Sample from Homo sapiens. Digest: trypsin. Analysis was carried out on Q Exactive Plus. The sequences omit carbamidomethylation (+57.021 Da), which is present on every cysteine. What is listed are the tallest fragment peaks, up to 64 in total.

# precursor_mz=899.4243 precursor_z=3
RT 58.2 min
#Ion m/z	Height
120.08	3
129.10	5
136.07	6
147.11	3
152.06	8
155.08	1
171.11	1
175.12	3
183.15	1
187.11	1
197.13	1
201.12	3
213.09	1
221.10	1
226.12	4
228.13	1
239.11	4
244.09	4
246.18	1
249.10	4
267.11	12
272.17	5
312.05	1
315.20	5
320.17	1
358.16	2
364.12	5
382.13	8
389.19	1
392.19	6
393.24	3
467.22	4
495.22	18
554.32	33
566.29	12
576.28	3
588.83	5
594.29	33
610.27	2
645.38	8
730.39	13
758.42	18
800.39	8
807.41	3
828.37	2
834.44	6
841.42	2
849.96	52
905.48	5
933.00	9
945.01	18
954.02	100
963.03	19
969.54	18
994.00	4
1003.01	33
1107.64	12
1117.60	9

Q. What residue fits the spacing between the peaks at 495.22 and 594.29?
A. Gap: 99.07 | Match: valine (V) | Residue mass: 99.07

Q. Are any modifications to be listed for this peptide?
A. Yes, record phosphorylation on S10 and phosphorylation on S14.

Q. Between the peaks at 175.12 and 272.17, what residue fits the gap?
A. Spacing 97.05 -> proline (P), residue mass 97.05.

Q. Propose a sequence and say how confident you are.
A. HEDLVPPAGS[+79.9663]PELS[+79.9663]PPQPLFRPR
Estimated probability: 99%

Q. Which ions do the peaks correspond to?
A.
554.32: y_9(2+)
594.29: b_5
1003.01: y_18-H3PO4(2+)
758.42: y_13-H3PO4(2+)
495.22: b_4
267.11: b_2
566.29: a_5
1107.64: y_9
382.13: b_3
645.38: y_11-H3PO4(2+)
272.17: y_2
364.12: b_3-H2O
588.83: y_10-H3PO4(2+)
249.10: b_2-H2O
467.22: a_4
226.12: internal PAG
239.11: a_2
120.08: imm. F
576.28: b_5-H2O
175.12: y_1
393.24: y_6(2+)
807.41: y_13(2+)
841.42: b_8-H2O
358.16: internal EDL

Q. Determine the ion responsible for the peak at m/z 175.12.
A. m/z 175.12 is labelled y_1, which refers to the last residue (R), charge 1+.

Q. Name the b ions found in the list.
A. b2, b3, b4 and b5.

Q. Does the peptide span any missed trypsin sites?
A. Missed cleavages: none.